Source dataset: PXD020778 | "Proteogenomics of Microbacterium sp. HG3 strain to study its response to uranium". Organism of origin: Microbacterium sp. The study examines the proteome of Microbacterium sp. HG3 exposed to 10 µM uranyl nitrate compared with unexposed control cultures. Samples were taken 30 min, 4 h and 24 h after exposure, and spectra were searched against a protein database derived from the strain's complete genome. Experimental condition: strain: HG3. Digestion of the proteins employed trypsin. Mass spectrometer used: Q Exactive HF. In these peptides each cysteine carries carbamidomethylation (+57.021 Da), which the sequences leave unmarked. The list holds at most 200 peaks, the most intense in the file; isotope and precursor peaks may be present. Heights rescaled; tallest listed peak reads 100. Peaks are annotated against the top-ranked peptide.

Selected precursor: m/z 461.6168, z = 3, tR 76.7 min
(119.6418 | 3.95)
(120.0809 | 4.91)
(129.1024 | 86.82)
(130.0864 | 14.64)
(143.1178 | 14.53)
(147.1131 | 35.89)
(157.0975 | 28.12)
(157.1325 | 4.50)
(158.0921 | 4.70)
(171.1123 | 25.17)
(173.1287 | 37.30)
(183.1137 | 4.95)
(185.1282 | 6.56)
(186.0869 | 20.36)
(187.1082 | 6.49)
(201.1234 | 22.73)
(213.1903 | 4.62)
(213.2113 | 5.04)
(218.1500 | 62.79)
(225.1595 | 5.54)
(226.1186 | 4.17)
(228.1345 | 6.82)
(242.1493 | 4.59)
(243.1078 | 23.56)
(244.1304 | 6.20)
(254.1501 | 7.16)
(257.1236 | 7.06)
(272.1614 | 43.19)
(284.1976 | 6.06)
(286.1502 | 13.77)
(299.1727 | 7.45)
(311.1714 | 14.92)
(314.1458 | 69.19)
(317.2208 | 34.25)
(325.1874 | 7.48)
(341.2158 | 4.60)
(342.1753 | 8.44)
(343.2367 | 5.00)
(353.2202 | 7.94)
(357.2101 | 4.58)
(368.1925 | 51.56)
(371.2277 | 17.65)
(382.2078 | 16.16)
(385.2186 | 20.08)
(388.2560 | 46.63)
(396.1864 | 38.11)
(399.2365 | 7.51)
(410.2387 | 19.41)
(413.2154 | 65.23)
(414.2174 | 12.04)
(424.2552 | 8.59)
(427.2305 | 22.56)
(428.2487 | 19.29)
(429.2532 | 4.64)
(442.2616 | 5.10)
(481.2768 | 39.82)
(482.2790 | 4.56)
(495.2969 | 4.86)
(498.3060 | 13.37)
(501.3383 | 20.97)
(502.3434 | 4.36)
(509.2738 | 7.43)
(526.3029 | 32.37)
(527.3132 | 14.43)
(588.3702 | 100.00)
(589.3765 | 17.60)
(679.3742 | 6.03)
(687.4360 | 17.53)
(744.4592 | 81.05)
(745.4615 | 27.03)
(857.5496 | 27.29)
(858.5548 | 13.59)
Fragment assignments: 147.1131 is y1 +K, 218.1500 is y2 +A, 317.2208 is y3 +V, 388.2560 is y4 +A, 501.3383 is y5 +L, 588.3702 is y6 +S, 687.4360 is y7 +V, 744.4592 is y8 +G, 857.5496 is y9 +L, 157.0975 is b2 +VG, 228.1345 is b3 +A, 342.1753 is b4 +N, 413.2154 is b5 +A, 526.3029 is b6 +I, 130.0864 is y1-NH3, 201.1234 is y2-NH3, 371.2277 is y4-NH3, 396.1864 is b5-NH3, 509.2738 is b6-NH3, 679.3742 is b8-NH3, 129.1024 is a2, 385.2186 is a5, 498.3060 is a6, 143.1178 is int(LG-CO), 157.1325 is int(AI-CO), 158.0921 is int(AN-CO), 171.1123 is int(LG), 185.1282 is int(AI), 186.0869 is int(AN), 187.1082 is int(VS), 226.1186 is int(GVS-H2O), 242.1493 is int(AVA), 243.1078 is int(GAN), 244.1304 is int(GVS), 254.1501 is int(SLA-H2O), 257.1236 is int(ANA), 272.1614 is int(SLA), 284.1976 is int(ILG), 299.1727 is int(NAI), 314.1458 is int(GANA), 414.2174 is b5 isotope, 502.3434 is y5 isotope, 589.3765 is y6 isotope, 745.4615 is y8 isotope, 858.5548 is y9 isotope
Suggested sequence: VGANAILGVSLAVAK (99%)
PTMs: none | Molecular formula: C62H111N17O18 | Precursor mass error: -0.5 ppm | Share of listed intensity explained: 77% | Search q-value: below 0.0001 | Protein match: Phosphopyruvate hydratase (eno, A0ACD4B373) | Location: 106-120